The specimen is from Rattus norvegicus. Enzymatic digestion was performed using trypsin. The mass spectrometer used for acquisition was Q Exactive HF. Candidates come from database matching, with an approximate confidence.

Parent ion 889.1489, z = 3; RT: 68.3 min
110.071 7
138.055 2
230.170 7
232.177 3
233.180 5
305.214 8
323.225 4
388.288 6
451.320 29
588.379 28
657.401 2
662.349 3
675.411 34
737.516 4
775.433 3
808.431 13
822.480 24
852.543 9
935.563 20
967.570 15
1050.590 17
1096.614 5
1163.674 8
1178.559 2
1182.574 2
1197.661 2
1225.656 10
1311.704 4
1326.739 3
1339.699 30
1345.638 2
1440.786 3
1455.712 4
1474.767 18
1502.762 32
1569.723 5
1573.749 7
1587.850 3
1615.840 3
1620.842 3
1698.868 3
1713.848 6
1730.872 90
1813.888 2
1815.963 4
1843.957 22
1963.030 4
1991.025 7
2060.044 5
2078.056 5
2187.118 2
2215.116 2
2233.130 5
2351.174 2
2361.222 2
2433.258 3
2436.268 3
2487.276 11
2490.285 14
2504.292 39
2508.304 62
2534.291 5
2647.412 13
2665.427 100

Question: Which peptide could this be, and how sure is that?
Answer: [TMTpro]-K[TMTpro]DDEENYLDLFSHK[TMTpro] (confidence 99%)

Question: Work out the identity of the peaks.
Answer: 110.071 H immonium, 305.214 intact tag, 451.320 y(1), 588.379 y(2), 657.401 y(3)-H2O, 675.411 y(3), 737.516 b(1), 808.431 b(8)++, 822.480 y(4), 852.543 b(2), 935.563 y(5), 967.570 b(3), 1050.590 y(6), 1096.614 b(4), 1163.674 y(7), 1197.661 a(5), 1225.656 b(5), 1311.704 a(6), 1326.739 y(8), 1339.699 b(6), 1440.786 y(9), 1474.767 a(7), 1502.762 b(7), 1587.850 a(8), 1615.840 b(8), 1698.868 y(11), 1713.848 b(9)-NH3, 1730.872 b(9), 1813.888 y(12), 1815.963 a(10), 1843.957 b(10), 1963.030 a(11), 1991.025 b(11), 2060.044 b(12)-H2O, 2078.056 b(12), 2187.118 a(13), 2215.116 b(13), 2665.427 parent

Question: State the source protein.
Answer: KH domain-containing, RNA-binding, signal transduction-associated protein 1 (Khdrbs1, Q91V33), residues 139 to 152.